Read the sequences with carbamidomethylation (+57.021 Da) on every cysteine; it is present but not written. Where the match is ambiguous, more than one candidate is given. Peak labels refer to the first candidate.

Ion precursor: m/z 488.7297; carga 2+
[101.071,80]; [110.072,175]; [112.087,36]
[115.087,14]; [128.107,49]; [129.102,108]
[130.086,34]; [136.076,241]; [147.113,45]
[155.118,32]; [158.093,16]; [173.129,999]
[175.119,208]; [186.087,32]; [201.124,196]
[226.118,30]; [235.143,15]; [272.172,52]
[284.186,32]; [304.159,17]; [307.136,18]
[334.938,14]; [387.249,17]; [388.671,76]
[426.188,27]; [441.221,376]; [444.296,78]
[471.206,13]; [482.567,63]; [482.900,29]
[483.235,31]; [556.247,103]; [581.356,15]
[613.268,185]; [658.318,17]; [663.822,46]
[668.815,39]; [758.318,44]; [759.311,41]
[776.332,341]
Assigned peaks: 175.119: y1 +R, 304.159: y2 +E, 441.221: y3 +H, 556.247: y4 +N[+0.9840], 613.268: y5 +G, 307.136: y5++, 776.332: y6 +Y, 388.671: y6++, 201.124: b2 +TV, 158.093: y1-NH3, 758.318: y6-H2O, 759.311: y6-NH3, 173.129: a2, 110.072: H immonium, 112.087: R-NH3 immonium, 136.076: Y immonium
Best candidate: TVYGN[+0.9840]HER
Conf.: 99%
Share of listed intensity explained: 77%; Bond coverage: 6 of 7; Source protein: Acetyl-coenzyme A synthetase, cytoplasmic (ACSS2, Q9NR19); Position in protein: 528-535; Measured neutral mass: 975.445 Da

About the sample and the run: Biological source: Homo sapiens. Conditions of this sample: method: Q Exactive, LC-MS/MS. Enzyme: trypsin. Fragmented using HCD.